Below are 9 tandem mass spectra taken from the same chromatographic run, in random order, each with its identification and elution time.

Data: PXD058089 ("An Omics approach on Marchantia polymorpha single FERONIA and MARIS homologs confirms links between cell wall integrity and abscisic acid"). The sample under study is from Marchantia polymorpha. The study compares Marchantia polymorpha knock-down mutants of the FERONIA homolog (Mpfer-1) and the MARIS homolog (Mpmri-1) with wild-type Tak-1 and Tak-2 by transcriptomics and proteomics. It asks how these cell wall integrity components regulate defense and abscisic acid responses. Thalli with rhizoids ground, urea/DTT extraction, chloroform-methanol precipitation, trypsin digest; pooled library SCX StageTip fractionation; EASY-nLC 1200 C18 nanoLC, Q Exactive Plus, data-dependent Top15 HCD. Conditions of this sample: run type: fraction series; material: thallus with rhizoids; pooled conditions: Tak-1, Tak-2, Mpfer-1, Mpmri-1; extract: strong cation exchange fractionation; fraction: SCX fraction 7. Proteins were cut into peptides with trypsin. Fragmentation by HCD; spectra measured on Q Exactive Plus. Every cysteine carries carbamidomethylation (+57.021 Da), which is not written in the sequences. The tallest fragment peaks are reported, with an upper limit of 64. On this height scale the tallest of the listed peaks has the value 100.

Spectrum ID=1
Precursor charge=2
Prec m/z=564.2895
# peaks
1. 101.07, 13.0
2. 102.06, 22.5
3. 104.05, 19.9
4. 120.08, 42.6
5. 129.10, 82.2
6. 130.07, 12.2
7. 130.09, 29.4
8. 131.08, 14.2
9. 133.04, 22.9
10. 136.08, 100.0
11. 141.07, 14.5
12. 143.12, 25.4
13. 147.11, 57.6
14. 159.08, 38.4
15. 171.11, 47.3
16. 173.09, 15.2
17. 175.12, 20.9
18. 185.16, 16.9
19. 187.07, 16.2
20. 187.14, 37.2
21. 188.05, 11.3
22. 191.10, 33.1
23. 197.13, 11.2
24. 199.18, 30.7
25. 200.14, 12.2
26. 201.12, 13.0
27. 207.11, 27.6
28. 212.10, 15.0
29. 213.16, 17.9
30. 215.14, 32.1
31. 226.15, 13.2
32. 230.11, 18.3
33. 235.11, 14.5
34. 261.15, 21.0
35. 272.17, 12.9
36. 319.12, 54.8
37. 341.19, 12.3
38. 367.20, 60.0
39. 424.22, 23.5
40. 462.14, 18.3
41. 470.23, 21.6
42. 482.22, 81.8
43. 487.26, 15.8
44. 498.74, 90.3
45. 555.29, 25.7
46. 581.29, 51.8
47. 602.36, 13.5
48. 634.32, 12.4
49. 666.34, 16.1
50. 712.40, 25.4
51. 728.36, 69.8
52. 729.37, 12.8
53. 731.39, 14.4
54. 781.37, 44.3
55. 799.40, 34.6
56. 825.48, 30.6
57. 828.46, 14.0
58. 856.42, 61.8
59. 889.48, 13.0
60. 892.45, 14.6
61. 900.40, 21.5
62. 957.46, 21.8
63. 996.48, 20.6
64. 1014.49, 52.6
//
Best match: LGTGAFVN(+0.98)GYK
Reliability: 99%
Peak assignments: Imm-F 120.08; y1-H2O 129.10; y1-NH3 130.09; internal GT-CO 131.08; Imm-Y 136.08; internal GT-H2O 141.07; a2 143.12; y1 147.11; internal GT 159.08; b2 171.11; internal TGA-H2O 212.10; internal TGA 230.11; y3 367.20; y9-H2O++ 470.23; y4 482.22; y10-H2O++ 498.74; y5 581.29; y6 728.36; y7 799.40; y8 856.42; y9 957.46; y10-H2O 996.48; y10 1014.49
Elution time: 59.1 minutes

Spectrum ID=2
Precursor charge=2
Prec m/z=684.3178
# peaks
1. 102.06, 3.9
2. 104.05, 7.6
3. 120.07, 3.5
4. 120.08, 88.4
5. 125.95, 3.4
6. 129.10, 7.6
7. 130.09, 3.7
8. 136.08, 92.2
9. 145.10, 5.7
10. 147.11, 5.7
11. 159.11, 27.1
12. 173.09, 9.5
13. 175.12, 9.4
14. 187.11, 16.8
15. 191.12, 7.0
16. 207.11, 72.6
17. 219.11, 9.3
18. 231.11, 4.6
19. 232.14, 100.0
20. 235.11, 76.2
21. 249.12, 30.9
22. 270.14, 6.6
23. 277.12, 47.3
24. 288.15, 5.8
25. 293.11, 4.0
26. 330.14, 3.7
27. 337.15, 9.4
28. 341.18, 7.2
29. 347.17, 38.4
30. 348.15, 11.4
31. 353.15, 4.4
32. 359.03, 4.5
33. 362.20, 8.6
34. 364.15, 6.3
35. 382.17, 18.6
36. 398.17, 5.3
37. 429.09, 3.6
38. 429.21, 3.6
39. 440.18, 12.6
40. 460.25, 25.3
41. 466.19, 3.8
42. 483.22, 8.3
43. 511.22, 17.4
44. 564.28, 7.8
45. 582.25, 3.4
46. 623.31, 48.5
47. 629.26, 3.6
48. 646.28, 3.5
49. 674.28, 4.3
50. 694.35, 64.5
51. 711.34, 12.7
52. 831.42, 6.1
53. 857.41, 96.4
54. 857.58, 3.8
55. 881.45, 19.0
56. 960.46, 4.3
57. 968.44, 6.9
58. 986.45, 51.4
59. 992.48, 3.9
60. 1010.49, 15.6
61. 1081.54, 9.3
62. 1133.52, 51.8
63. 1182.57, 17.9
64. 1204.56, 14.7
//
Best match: YAFEYAYLN(+0.98)GR
Reliability: 99%
Peak assignments: Imm-E 102.06; Imm-F 120.08; Imm-Y 136.08; y1 175.12; internal AF-CO 191.12; a2 207.11; internal AF 219.11; y2 232.14; b2 235.11; internal FE-CO 249.12; internal FE 277.12; internal EY 293.11; y3-NH3 330.14; y3 347.17; internal AFE 348.15; internal EYA 364.15; b3 382.17; internal YAY 398.17; y7++ 429.21; internal FEY 440.18; y4 460.25; a4 483.22; b4 511.22; y5 623.31; b5 674.28; y6 694.35; y7 857.41; y8-H2O 968.44; y8 986.45; y9 1133.52; y10 1204.56
Elution time: 78.7 minutes

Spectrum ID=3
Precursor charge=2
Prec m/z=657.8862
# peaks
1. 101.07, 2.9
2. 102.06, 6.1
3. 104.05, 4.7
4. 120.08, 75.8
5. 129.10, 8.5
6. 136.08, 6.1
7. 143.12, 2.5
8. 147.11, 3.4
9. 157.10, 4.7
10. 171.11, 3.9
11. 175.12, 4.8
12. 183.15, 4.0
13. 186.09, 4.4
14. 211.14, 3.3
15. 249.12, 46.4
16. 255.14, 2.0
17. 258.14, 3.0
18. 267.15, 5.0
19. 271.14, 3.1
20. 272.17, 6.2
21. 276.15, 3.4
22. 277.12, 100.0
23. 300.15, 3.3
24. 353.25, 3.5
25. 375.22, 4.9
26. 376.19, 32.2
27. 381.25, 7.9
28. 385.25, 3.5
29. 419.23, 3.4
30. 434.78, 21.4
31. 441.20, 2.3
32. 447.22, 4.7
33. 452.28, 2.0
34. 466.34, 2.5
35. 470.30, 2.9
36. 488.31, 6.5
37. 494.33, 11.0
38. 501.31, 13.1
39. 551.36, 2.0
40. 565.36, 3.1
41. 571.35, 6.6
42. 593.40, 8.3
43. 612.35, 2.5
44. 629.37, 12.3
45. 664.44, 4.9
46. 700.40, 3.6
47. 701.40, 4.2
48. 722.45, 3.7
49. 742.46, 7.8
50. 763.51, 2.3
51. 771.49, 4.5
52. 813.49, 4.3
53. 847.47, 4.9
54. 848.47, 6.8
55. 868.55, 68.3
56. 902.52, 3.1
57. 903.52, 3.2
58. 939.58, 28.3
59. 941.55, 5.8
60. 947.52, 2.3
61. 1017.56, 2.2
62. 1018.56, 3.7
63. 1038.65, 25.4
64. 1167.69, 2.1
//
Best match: FEVAPLGLLVEK
Reliability: 99%
Peak assignments: Imm-E 102.06; Imm-F 120.08; y1-H2O 129.10; internal VA-CO 143.12; y1 147.11; internal VA 171.11; internal PL-CO 183.15; internal PL 211.14; a2 249.12; y2-H2O 258.14; y2 276.15; b2 277.12; internal EVA 300.15; y3 375.22; b3 376.19; internal VAPL 381.25; a4 419.23; y8++ 434.78; b4 447.22; y9++ 470.30; y4 488.31; internal PLGLL 494.33; internal PLGLLV 593.40; y7 771.49; y8 868.55; y9 939.58; y10 1038.65; y11 1167.69
Elution time: 90.3 minutes

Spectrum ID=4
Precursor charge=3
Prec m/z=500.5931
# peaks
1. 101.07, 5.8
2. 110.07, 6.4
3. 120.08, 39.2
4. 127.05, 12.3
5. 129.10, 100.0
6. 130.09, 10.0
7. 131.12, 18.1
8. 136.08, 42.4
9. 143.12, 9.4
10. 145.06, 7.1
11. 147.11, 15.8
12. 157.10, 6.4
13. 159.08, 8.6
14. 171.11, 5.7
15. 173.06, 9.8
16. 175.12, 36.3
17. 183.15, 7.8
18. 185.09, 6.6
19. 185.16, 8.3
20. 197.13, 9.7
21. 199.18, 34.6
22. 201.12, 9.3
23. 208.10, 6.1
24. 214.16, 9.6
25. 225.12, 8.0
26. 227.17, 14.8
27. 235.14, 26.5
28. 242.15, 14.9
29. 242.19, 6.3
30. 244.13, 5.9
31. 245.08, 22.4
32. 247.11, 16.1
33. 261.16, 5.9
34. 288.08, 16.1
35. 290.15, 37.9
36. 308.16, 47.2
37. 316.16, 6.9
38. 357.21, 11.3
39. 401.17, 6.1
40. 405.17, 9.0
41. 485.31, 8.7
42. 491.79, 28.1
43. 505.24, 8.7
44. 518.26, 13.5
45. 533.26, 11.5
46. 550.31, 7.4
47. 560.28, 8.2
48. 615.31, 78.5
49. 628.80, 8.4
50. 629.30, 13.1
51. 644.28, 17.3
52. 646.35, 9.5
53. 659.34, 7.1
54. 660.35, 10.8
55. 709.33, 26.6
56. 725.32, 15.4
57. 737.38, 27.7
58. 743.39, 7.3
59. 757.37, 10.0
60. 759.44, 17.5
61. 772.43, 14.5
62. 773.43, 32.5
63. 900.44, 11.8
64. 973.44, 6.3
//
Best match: GDDIKDLKPLN(+0.98)DR
Reliability: 99%
Peak assignments: a2 145.06; b2 173.06; y1 175.12; b3 288.08; y2 290.15; y5++ 308.16; internal DIK 357.21; b4 401.17; y3 405.17; internal KDLK 485.31; y4 518.26; y9++ 550.31; y5 615.31; b6 644.28; b7 757.37
Elution time: 47.8 minutes

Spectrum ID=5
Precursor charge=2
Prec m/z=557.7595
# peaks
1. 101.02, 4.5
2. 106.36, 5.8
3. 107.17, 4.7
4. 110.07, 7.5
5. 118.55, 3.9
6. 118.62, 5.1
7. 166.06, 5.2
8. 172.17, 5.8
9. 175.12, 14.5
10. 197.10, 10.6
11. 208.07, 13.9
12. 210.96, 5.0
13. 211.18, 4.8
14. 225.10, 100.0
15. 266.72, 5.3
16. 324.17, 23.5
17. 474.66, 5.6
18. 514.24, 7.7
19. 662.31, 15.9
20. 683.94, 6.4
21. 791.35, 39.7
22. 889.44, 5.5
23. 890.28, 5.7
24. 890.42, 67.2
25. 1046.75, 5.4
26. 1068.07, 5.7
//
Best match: SHVQ(+0.98)TEQER
Reliability: 98%
Peak assignments: Imm-H 110.07; y1 175.12; a2 197.10; b2 225.10; b3 324.17; y8++ 514.24; y5 662.31; y6 791.35; y7 890.42
Elution time: 4.2 minutes

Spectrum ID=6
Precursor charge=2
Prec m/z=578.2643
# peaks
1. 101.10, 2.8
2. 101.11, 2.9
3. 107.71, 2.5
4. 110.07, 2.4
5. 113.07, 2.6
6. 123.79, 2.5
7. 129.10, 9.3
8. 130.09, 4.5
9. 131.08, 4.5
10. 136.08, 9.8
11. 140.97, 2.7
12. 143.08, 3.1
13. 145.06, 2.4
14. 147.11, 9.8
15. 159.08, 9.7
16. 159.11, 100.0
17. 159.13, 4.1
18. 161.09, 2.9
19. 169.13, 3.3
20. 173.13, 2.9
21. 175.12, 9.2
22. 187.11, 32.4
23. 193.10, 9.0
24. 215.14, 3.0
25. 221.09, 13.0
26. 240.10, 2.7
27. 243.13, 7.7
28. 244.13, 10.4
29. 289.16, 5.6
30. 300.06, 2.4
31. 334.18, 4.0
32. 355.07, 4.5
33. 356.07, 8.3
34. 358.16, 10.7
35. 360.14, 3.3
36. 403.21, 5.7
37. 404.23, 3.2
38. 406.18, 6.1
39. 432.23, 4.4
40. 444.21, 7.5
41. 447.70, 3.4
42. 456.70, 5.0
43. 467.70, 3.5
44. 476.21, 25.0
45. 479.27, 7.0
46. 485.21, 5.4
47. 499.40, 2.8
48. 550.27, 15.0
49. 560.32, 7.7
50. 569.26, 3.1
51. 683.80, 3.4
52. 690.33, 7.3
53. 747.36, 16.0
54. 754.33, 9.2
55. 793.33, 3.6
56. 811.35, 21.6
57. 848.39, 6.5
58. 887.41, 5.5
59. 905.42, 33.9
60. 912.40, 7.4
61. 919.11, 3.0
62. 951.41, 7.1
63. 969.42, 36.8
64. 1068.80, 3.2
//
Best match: SVGTGGM(+15.99)FNNR
Reliability: 99%
Peak assignments: internal GT-CO 131.08; internal GT 159.08; a2 159.11; y1 175.12; b2 187.11; b3 244.13; y2 289.16; y3 403.21; y7++ 406.18; y8-H2O++ 447.70; y8++ 456.70; y9-H2O++ 476.21; y9++ 485.21; y4 550.27; prec-H2O++ 569.26; y6-CH4SO 690.33; y7-CH4SO 747.36; y6 754.33; y7 811.35; y9-CH4SO 905.42; y8 912.40; y9-H2O 951.41; y9 969.42
Elution time: 24.6 minutes

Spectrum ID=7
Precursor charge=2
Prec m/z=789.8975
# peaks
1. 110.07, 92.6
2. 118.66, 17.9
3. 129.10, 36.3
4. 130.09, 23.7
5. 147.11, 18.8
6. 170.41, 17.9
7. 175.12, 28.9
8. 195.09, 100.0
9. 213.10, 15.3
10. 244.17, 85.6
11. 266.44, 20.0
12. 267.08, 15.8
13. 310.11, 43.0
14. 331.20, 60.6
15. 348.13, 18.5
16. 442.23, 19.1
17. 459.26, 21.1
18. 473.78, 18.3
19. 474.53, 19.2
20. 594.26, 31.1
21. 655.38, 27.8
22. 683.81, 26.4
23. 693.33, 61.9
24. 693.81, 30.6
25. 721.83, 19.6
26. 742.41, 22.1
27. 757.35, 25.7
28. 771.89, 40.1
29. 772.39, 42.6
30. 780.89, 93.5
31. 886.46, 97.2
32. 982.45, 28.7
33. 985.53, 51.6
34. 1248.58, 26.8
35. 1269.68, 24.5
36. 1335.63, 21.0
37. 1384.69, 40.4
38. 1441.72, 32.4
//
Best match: HGN(+0.98)GNLVGSSPVQSPK
Reliability: 99%
Peak assignments: Imm-H 110.07; y1-H2O 129.10; y1-NH3 130.09; y1 147.11; b2 195.09; y2 244.17; b3 310.11; y3 331.20; y4-NH3 442.23; y4 459.26; b6 594.26; y6 655.38; b7 693.33; y7 742.41; prec-H2O++ 780.89; y9 886.46; y10 985.53; b13 1248.58; y13 1269.68; b14 1335.63; y15 1441.72
Elution time: 39.1 minutes

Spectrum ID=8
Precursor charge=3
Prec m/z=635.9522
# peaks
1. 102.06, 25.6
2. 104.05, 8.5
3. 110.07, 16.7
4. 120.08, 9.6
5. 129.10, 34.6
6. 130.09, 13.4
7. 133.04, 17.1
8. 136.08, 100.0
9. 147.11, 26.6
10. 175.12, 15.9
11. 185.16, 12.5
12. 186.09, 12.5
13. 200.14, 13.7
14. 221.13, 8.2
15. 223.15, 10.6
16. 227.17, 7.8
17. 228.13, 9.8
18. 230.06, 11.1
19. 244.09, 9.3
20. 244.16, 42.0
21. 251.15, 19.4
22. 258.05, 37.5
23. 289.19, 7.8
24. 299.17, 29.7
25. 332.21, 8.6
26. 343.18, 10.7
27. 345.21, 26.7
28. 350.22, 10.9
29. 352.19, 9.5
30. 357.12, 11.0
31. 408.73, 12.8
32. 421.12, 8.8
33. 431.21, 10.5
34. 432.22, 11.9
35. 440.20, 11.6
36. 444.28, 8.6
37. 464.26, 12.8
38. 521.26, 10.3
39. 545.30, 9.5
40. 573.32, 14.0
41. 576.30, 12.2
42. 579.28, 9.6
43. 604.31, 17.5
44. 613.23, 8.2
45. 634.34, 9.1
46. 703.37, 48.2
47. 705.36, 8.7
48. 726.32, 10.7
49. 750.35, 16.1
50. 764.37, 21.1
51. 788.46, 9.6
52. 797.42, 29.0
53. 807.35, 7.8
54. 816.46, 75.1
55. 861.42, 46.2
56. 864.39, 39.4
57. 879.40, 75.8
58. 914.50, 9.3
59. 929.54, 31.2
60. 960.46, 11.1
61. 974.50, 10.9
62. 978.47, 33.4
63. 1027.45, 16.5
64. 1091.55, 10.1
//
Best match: HLVNN(+0.98)GNEYCMEVTPK
Reliability: 95%
Peak assignments: Imm-E 102.06; Imm-M 104.05; Imm-H 110.07; y1-H2O 129.10; y1-NH3 130.09; Imm-C(cam) 133.04; Imm-Y 136.08; y1 147.11; a2 223.15; y2 244.16; b2 251.15; b3-H2O 332.21; y3 345.21; b3 350.22; internal CME 421.12; b8++ 440.20; y4 444.28; b4 464.26; y5 573.32; b5 579.28; b7 750.35; y7 864.39; b8 879.40; y8 1027.45
Elution time: 55.8 minutes

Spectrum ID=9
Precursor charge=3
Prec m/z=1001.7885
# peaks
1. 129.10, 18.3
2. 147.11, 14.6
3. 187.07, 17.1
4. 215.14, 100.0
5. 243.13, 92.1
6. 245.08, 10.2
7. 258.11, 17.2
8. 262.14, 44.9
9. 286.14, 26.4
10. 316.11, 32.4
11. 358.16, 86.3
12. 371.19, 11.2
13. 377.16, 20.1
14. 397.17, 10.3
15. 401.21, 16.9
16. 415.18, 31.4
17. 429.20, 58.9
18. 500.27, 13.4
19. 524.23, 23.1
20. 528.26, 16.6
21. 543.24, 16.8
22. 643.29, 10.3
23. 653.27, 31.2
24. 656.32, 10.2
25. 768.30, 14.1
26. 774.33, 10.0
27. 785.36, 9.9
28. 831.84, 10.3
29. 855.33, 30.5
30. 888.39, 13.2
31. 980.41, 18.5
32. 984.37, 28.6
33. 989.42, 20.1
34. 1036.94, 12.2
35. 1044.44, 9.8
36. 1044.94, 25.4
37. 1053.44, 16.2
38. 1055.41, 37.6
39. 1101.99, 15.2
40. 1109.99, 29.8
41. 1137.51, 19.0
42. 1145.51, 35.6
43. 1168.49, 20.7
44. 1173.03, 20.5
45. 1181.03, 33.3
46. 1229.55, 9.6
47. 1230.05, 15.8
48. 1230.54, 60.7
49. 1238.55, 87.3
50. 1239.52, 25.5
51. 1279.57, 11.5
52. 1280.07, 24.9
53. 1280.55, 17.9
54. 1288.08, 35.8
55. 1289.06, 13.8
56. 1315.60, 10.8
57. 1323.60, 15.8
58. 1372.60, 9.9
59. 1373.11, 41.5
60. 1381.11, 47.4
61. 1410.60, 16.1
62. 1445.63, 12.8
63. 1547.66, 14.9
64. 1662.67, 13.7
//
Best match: IEDAVDAAIQW(+15.99)LDHNQLAESDEFDDK
Reliability: 90%
Peak assignments: y1-H2O 129.10; y1 147.11; internal DA 187.07; a2 215.14; b2 243.13; internal ED 245.08; internal DAA 258.11; y2 262.14; internal DAV 286.14; internal EDA 316.11; b3 358.16; internal DAAI 371.19; y3 377.16; internal EDAV 415.18; b4 429.20; y4 524.23; b5 528.26; b6 643.29; y5 653.27; y6 768.30; y13++ 774.33; b8 785.36; y14++ 831.84; y7 855.33; y15++ 888.39; y16-H2O++ 980.41; y8 984.37; y16++ 989.42; y17-H2O++ 1044.44; y17-NH3++ 1044.94; y17++ 1053.44; y9 1055.41; y18++ 1109.99; y19++ 1145.51; y10 1168.49; y20++ 1181.03; y21-H2O++ 1229.55; y21-H2O++ M+1 1230.05; y21++ 1238.55; y22-NH3++ 1279.57; y22-NH3++ M+1 1280.07; y22++ 1288.08; y23++ 1323.60; y24-NH3++ 1372.60; y24++ 1381.11; y12 1410.60; y25++ 1445.63; y13 1547.66; y14 1662.67
Elution time: 97.6 minutes